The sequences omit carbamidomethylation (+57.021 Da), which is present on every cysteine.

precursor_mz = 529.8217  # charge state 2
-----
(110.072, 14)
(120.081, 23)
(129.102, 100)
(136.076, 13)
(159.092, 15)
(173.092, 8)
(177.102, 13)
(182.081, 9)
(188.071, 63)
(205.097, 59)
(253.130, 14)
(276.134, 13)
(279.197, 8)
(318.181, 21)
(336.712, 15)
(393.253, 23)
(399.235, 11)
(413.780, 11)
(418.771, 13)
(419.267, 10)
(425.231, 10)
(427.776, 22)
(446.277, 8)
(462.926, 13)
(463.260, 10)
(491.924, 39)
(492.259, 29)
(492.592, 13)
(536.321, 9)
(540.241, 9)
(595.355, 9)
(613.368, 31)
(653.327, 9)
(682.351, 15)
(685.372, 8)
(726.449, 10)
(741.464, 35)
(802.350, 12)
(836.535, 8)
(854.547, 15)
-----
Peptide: KGNVTIKIW
Assignment confidence: moderate
Alternatives: KGNVTIKLW [very weak]
Precursor neutral mass: 1057.629 Da
Fragment assignments (first sequence): 159.092 is imm(W), 205.097 is y1, 318.181 is y2, 399.235 is b4, 418.771 is b8-H2O²⁺, 419.267 is b8-NH3²⁺, 427.776 is b8²⁺, 446.277 is y3, 595.355 is b6-H2O, 613.368 is b6, 741.464 is b7, 836.535 is b8-H2O, 854.547 is b8

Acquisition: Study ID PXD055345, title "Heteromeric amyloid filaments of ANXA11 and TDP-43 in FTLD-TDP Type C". Source species: Homo sapiens. Sample details: material: prefrontal cortex, sarkosyl-insoluble filament extract; clinical group: FTLD-TDP type C; extract: sarkosyl-insoluble, chymotrypsin digest; fraction: 3. The proteins underwent chymotrypsin digestion. Note that the data were acquired on Q Exactive Plus with HCD fragmentation.